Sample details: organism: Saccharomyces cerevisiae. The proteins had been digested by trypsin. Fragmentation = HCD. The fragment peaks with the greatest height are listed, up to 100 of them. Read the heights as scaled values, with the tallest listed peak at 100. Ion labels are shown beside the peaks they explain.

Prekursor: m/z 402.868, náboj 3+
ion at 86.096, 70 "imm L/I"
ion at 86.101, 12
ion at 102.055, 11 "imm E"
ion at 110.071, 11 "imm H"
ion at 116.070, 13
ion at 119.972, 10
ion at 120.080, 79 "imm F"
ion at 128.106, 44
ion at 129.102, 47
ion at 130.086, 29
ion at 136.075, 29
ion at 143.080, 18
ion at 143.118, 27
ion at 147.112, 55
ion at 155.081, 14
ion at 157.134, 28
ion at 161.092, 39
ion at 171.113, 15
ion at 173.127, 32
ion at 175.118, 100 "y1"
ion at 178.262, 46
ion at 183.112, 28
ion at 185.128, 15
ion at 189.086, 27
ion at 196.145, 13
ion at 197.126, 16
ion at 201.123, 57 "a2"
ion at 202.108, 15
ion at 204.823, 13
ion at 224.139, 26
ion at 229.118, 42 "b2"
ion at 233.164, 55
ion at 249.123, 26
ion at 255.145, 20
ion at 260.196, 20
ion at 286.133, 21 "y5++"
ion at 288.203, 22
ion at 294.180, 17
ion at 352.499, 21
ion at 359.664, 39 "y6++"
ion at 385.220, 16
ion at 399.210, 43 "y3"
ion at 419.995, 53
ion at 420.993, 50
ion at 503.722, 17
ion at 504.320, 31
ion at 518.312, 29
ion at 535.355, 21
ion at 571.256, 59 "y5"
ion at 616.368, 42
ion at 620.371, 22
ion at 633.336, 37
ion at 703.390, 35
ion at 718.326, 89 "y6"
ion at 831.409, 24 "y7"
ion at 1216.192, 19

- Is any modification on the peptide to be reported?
  None to report.

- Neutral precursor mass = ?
  (m/z − 1.00728) × 3 = 1205.582 Da.

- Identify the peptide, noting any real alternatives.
  VEFIFGDHSR
P(correct): 0.99

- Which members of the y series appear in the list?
  y1, y3, y5, y6 and y7.

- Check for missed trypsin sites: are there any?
  Missed cleavages: none.